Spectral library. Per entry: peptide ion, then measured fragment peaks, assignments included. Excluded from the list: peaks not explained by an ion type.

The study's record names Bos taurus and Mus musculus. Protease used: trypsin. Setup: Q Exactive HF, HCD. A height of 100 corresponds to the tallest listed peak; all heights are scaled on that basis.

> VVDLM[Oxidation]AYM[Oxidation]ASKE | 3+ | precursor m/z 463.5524
136.076	100% [immonium Y]
148.060	9% [y1]
171.149	78% [a2]
199.144	22% [b2]
276.157	20% [y2]
314.170	23% [b3]
363.187	20% [y3]
427.253	13% [b4]
434.223	25% [y4]
517.263	19% [y5-CH4SO]
581.258	26% [y5]
744.313	10% [y6]
751.356	9% [y7-CH4SO]
815.364	9% [y7]
Probability: 99%